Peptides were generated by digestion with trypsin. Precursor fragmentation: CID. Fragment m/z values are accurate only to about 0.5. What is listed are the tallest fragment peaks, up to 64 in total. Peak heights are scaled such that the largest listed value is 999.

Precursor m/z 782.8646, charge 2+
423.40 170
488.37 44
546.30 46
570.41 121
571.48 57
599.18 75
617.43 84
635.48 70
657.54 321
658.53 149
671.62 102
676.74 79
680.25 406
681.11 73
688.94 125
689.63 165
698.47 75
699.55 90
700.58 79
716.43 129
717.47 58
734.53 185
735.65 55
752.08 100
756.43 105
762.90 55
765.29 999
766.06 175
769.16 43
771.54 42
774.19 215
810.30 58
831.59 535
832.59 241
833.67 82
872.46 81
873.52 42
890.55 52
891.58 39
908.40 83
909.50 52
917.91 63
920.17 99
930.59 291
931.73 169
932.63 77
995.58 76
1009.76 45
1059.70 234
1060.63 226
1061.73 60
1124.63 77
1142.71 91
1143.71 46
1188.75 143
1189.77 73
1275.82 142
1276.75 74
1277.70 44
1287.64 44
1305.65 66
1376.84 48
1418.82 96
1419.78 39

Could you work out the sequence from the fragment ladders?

The uncharged mass of the precursor at m/z 782.8646 (2+) is 1563.715 Da.

For the y series, read from the C-terminus and start from water plus a proton (19.018):
y 423.40: +404.38 = a gap that this step does not resolve
y 570.41: +147.01 = F
y 657.54: +87.13 = S
y 831.59: +174.05 = a gap consistent with S + S
y 930.59: +99.00 = V
y 1059.70: +129.11 = E
y 1188.75: +129.05 = E
y 1275.82: +87.07 = S
y 1376.84: +101.02 = T
Interval from the last y ion to the full peptide (MH+): 187.88 = a gap consistent with G + M, or S + T

b series from the N-terminal end, starting value H+ (1.007):
b 635.48: +634.47 = a gap that this step does not resolve
b 734.53: +99.05 = V
b 908.40: +173.87 = a gap consistent with S + S
b 995.58: +87.18 = S
b 1142.71: +147.13 = F
b 1305.65: +162.94 = Y
b 1418.82: +113.17 = L/I
Taking water and the last b ion from MH+ leaves 127.89 = K/Q

Together the steps give {187.88}TSEEV{173.87}SFYL(K/Q), with each open stretch written as its mass. Mass does not tell L from I, so L stands for either.

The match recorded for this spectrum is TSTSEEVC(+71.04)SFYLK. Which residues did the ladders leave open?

187.88: TS, 188.080 by calculation
173.87: C(+71.04), 174.046 by calculation
Whole peptide: calculated 1563.713 Da, measured 1563.715.

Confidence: high, 90%
Marked peaks: 423.40 y3 +YLK, 570.41 y4 +F, 657.54 y5 +S, 831.59 y6 +C(+71.04), 930.59 y7 +V, 1059.70 y8 +E, 1188.75 y9 +E, 1275.82 y10 +S, 1376.84 y11 +T, 688.94 y11 2+, 635.48 b6, 734.53 b7 +V, 908.40 b8 +C(+71.04), 995.58 b9 +S, 1142.71 b10 +F, 1305.65 b11 +Y, 1418.82 b12 +L, 680.25 y11-H2O 2+, 488.37 b5-H2O, 617.43 b6-H2O, 716.43 b7-H2O, 890.55 b8-H2O, 1124.63 b10-H2O, 1287.64 b11-H2O, 774.19 p-H2O 2+, 571.48 y4 13C, 658.53 y5 13C, 735.65 b7 13C, 832.59 y6 13C, 909.50 b8 13C, 931.73 y7 13C, 1143.71 b10 13C, 1189.77 y9 13C, 1276.75 y10 13C, 1419.78 b12 13C